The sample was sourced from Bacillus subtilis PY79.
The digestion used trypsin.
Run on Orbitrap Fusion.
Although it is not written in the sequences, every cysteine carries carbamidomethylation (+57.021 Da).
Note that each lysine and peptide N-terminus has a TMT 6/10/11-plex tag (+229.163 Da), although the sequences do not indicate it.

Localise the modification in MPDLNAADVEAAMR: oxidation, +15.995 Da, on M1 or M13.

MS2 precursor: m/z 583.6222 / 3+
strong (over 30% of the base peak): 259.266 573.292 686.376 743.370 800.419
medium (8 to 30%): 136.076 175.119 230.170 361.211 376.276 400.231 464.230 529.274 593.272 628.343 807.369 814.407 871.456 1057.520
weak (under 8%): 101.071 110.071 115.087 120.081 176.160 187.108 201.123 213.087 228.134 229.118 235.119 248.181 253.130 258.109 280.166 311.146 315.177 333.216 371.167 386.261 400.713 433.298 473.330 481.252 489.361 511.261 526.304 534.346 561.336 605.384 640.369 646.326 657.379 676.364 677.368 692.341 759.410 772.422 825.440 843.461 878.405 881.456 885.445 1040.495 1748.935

The residue carrying it is M13: MPDLNAADVEAAM[+15.9949]R. When tested against b3+ at 573.292, b4+ at 686.376 and b5+ at 800.419, the placement at M13 holds and the placement at M1 does not.

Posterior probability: 0.99
Peak labels:
y1+ 175.119
int DL-CO 201.123
int PD 213.087
int LN 228.134
int DL 229.118
intact tag 230.170
int AAD 258.109
a1+ 333.216
b1+ 361.211
y4-CH4SO+ 400.231
y4+ 464.230
y5-CH4SO+ 529.274
b3+ 573.292
y5+ 593.272
y6-CH4SO+ 628.343
b4+ 686.376
y6+ 692.341
y7-CH4SO+ 743.370
a5+ 772.422
b5+ 800.419
y7+ 807.369
y8-CH4SO+ 814.407
a6+ 843.461
b6+ 871.456
y8+ 878.405
y9-CH4SO+ 885.445
b8-NH3+ 1040.495
b8+ 1057.520